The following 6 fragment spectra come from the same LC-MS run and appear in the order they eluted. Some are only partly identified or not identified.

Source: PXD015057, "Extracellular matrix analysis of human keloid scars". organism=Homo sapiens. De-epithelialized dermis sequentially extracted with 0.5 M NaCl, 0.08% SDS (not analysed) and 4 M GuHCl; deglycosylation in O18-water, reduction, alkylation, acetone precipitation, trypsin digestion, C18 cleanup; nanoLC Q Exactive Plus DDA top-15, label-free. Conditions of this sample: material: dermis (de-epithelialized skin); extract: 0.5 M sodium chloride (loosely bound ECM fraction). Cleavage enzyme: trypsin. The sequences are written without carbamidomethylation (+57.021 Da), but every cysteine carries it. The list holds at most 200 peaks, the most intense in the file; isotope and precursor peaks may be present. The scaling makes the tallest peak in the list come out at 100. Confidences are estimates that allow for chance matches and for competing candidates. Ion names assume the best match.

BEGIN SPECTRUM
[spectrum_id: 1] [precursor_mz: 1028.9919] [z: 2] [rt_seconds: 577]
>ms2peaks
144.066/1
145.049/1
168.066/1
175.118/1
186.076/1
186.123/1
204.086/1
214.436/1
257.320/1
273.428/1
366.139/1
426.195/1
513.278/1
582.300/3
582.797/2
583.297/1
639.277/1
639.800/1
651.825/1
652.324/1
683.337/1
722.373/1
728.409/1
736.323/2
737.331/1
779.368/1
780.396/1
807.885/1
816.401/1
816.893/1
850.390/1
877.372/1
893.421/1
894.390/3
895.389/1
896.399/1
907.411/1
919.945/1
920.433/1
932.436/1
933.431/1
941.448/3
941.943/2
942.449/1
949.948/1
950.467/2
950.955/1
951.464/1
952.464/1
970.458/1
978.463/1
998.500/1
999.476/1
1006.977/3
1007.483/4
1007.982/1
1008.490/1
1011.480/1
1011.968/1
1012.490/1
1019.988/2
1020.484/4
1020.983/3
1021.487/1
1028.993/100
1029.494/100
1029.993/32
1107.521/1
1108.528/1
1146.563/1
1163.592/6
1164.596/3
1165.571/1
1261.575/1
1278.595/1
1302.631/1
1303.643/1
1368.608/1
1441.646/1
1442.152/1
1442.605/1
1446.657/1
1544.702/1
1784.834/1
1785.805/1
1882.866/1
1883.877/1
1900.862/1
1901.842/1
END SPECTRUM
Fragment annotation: none made
Top candidate: no confident match

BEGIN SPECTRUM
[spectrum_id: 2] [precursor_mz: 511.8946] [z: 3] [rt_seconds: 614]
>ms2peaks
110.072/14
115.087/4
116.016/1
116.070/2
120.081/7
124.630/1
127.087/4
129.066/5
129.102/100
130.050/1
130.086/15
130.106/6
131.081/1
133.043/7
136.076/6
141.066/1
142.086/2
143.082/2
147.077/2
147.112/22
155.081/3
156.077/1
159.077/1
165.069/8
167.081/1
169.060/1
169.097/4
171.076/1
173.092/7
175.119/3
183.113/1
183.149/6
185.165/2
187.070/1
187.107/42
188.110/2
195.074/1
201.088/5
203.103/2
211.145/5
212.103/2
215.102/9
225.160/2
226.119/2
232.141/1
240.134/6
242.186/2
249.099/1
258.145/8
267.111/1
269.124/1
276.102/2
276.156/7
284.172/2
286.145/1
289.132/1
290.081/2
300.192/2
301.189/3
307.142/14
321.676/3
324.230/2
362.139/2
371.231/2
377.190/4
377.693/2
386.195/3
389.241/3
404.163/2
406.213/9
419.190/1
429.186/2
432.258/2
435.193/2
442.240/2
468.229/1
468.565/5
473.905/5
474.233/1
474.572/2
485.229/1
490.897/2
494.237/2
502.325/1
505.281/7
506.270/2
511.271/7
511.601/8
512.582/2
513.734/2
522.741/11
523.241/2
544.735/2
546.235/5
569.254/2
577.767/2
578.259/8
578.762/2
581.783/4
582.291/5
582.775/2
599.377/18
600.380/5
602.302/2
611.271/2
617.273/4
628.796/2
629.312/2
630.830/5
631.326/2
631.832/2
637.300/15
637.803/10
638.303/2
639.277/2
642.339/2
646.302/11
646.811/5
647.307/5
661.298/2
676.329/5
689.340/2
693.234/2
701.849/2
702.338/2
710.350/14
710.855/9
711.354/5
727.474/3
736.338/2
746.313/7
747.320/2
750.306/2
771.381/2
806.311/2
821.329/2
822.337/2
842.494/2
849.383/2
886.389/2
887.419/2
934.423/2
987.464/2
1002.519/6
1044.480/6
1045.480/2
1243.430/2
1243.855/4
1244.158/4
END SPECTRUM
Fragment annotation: 147.112 (y1) | 307.142 (y2) | 406.213 (y3) | 505.281 (y4) | 642.339 (y5) | 321.676 (y5++) | 771.381 (y6) | 386.195 (y6++) | 987.464 (y8) | 494.237 (y8++) | 1044.480 (y9) | 522.741 (y9++) | 215.102 (b2) | 362.139 (b3) | 129.102 (y1-H2O) | 130.086 (y1-NH3) | 289.132 (y2-H2O) | 377.190 (y6-H2O++) | 435.193 (y7-NH3++) | 485.229 (y8-H2O++) | 513.734 (y9-H2O++) | 577.767 (y10-H2O++) | 578.259 (y10-NH3++) | 187.107 (a2) | 110.072 (imm(H)) | 133.043 (imm(C(cam))) | 130.106 (y1-H2O isotope) | 188.110 (a2 isotope) | 377.693 (y6-H2O++ isotope) | 523.241 (y9++ isotope) | 578.762 (y10-NH3++ isotope) | 1045.480 (y9 isotope)
Top candidate: DVM(ox)QGTDEHVVCK, secure, 99%

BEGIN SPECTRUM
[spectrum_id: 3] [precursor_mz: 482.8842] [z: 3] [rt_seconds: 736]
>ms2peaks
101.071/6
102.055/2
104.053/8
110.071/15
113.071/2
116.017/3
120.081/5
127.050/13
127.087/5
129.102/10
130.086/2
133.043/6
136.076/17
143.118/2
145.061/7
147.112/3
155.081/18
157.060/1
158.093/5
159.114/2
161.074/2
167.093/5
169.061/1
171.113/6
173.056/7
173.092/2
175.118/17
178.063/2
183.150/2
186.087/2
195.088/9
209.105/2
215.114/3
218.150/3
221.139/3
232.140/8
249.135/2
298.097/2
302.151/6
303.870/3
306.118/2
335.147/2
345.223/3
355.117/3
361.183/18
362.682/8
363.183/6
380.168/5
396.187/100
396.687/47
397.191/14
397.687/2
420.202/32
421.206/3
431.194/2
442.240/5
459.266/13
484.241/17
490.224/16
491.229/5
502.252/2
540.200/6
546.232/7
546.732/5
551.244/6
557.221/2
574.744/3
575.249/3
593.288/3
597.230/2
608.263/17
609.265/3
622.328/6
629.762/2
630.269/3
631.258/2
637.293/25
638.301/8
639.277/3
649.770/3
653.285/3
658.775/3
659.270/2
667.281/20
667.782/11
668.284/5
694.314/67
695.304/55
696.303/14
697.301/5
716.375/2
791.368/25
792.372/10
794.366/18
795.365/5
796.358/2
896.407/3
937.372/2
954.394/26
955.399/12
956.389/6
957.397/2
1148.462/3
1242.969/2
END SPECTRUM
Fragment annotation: 175.118 (y1) | 232.140 (y2) | 420.202 (y4) | 551.244 (y5) | 608.263 (y6) | 695.304 (y7) | 794.366 (y8) | 954.394 (y9) | 546.232 (y10++) | 1148.462 (y11) | 574.744 (y11++) | 667.281 (y13++) | 171.113 (b2) | 653.285 (b6) | 896.407 (b9) | 158.093 (y1-NH3) | 215.114 (y2-NH3) | 937.372 (y9-NH3) | 629.762 (y12-H2O++) | 658.775 (y13-NH3++) | 143.118 (a2) | 355.117 (internal GHC) | 380.168 (internal GQGH) | 101.071 (imm(Q)) | 104.053 (imm(M)) | 110.071 (imm(H)) | 133.043 (imm(C(cam))) | 421.206 (y4 isotope) | 546.732 (y10++ isotope) | 575.249 (y11++ isotope) | 609.265 (y6 isotope) | 630.269 (y12-H2O++ isotope) | 667.782 (y13++ isotope) | 668.284 (y13++ 2nd isotope) | 696.303 (y7 isotope) | 697.301 (y7 2nd isotope) | 795.365 (y8 isotope) | 955.399 (y9 isotope)
Top candidate: IGQGHCVSGMGMGR, secure, 99%

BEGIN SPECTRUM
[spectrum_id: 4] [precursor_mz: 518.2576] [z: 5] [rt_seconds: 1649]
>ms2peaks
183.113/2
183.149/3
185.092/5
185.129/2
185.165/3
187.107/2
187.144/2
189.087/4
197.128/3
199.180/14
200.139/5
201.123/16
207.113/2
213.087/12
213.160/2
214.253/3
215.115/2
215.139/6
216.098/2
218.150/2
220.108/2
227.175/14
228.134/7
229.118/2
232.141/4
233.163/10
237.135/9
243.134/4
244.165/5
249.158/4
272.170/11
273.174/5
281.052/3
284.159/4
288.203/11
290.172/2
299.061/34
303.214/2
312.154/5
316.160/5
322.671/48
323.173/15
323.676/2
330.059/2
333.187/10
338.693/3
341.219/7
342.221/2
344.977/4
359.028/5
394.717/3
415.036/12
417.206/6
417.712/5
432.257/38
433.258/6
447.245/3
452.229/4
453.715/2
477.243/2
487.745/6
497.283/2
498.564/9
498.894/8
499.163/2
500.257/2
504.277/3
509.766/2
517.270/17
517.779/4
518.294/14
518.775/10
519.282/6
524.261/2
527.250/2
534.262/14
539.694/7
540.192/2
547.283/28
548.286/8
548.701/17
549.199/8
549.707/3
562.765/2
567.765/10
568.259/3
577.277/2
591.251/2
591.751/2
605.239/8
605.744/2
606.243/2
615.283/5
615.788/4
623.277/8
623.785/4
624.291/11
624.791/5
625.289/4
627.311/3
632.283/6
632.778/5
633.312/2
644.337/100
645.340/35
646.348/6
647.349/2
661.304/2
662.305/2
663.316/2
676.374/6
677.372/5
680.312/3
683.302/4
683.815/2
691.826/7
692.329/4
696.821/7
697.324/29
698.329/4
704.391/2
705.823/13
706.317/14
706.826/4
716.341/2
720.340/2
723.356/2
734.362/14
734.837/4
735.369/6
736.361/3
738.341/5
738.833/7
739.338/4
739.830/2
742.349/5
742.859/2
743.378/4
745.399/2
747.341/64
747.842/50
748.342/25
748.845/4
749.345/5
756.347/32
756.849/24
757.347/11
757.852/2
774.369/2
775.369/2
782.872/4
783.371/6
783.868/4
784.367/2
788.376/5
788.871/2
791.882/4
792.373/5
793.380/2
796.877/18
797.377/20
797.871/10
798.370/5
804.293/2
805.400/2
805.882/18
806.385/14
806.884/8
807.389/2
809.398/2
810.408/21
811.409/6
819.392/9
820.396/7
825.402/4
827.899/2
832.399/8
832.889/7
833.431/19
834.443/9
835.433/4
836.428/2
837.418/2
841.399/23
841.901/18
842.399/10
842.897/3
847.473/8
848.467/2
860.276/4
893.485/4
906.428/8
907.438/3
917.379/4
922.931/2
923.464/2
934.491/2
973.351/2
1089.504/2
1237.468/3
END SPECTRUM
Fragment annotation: 232.141 (y2) | 333.187 (y3) | 432.257 (y4) | 547.283 (y5) | 644.337 (y6) | 322.671 (y6++) | 837.418 (b7) | 487.745 (b8++) | 1089.504 (b9) | 624.291 (b11++) | 705.823 (b12++) | 756.347 (b13++) | 805.882 (b14++) | 841.399 (b15++) | 922.931 (b16++) | 215.115 (y2-NH3) | 316.160 (y3-NH3) | 627.311 (y6-NH3) | 615.283 (b11-H2O++) | 696.821 (b12-H2O++) | 747.341 (b13-H2O++) | 796.877 (b14-H2O++) | 832.399 (b15-H2O++) | 832.889 (b15-NH3++) | 183.113 (internal TV-H2O) | 185.092 (internal PD-CO) | 197.128 (internal VP) | 201.123 (internal TV) | 213.087 (internal PD) | 312.154 (internal VPD) | 323.173 (y6++ isotope) | 323.676 (y6++ 2nd isotope) | 433.258 (y4 isotope) | 548.286 (y5 isotope) | 615.788 (b11-H2O++ isotope) | 624.791 (b11++ isotope) | 625.289 (b11++ 2nd isotope) | 645.340 (y6 isotope) | 646.348 (y6 2nd isotope) | 647.349 (y6 3rd isotope) | 747.842 (b13-H2O++ isotope) | 748.342 (b13-H2O++ 2nd isotope) | 748.845 (b13-H2O++ 3rd isotope) | 756.849 (b13++ isotope) | 757.347 (b13++ 2nd isotope) | 757.852 (b13++ 3rd isotope) | 797.377 (b14-H2O++ isotope) | 806.385 (b14++ isotope) | 806.884 (b14++ 2nd isotope) | 807.389 (b14++ 3rd isotope) | 841.901 (b15++ isotope) | 842.399 (b15++ 2nd isotope) | 842.897 (b15++ 3rd isotope)
Top candidate: KTHIQDNHDGTYTVAYVPDVTGR, secure, 99%

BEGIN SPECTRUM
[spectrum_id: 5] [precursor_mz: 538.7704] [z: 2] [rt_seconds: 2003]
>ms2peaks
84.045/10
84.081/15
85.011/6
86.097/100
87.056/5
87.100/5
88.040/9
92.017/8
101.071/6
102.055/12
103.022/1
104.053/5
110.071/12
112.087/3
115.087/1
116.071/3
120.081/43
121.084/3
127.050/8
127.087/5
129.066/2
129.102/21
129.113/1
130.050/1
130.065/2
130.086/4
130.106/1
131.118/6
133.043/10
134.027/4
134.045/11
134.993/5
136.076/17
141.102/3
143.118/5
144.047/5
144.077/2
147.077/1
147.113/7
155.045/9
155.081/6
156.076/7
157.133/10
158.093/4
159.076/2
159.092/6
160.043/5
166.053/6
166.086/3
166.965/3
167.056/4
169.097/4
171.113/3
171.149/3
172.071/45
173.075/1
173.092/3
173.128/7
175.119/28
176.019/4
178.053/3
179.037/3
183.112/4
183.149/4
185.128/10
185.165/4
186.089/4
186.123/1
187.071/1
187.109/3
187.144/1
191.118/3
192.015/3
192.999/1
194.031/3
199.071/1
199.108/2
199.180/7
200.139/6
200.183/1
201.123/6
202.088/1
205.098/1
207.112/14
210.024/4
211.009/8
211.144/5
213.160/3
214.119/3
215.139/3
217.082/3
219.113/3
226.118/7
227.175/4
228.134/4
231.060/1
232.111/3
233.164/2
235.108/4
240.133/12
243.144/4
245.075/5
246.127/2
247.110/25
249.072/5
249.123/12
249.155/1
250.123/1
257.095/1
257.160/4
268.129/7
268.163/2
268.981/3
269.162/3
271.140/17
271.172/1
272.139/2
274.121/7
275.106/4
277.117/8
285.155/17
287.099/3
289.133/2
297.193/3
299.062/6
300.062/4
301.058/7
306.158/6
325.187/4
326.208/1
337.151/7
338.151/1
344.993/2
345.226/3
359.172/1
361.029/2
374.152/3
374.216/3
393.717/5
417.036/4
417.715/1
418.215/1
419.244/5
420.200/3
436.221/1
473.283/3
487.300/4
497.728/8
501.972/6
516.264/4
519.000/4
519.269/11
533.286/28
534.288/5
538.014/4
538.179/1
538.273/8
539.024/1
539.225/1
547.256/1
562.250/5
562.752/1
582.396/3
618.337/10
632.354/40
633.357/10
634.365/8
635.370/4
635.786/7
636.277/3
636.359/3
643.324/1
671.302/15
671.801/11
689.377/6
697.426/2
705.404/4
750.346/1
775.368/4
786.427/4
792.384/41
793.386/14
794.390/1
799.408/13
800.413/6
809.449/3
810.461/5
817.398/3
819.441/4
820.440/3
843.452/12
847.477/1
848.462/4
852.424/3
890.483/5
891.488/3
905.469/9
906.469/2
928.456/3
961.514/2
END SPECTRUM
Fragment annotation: 175.119 (y1) | 306.158 (y2) | 419.244 (y3) | 533.286 (y4) | 632.354 (y5) | 792.384 (y6) | 905.469 (y7) | 172.071 (b2) | 285.155 (b3) | 158.093 (y1-NH3) | 289.133 (y2-NH3) | 516.264 (y4-NH3) | 155.045 (b2-NH3) | 268.129 (b3-NH3) | 144.077 (a2) | 257.160 (a3) | 359.172 (internal NLM) | 374.152 (internal CVN) | 86.097 (imm(L/I)) | 87.056 (imm(N)) | 104.053 (imm(M)) | 112.087 (imm(R-NH3)) | 129.113 (imm(R)) | 133.043 (imm(C(cam))) | 87.100 (imm(L/I) isotope) | 173.075 (b2 isotope) | 534.288 (y4 isotope) | 633.357 (y5 isotope) | 634.365 (y5 2nd isotope) | 635.370 (y5 3rd isotope) | 793.386 (y6 isotope) | 794.390 (y6 2nd isotope) | 906.469 (y7 isotope)
Top candidate: GNLCVNLMR, secure, 99%

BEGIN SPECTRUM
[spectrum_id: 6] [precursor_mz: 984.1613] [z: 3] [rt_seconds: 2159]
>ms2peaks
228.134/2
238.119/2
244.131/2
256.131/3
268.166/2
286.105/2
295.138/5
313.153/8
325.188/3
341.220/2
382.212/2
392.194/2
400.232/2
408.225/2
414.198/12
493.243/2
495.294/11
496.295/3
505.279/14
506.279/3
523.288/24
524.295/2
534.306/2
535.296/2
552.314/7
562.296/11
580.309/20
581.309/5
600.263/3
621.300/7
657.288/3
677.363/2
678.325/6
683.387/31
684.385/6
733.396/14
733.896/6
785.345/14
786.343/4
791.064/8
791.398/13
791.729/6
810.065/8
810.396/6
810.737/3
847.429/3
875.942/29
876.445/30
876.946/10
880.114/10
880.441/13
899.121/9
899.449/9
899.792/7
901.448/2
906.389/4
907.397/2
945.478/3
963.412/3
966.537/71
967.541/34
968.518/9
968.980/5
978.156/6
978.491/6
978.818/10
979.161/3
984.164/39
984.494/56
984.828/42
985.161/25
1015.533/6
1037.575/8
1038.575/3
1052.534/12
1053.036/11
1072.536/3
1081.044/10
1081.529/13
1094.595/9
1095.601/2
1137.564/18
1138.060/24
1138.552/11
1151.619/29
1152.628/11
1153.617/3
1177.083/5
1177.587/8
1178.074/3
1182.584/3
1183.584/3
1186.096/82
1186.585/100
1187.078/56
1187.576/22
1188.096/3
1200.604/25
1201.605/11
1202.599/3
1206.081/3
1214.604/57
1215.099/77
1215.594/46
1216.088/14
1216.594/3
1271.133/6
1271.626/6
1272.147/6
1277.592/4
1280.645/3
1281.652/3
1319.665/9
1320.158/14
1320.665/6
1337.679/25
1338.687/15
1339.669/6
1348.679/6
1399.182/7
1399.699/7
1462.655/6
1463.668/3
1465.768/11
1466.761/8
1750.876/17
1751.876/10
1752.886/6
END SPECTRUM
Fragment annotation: none made
Top candidate: unidentified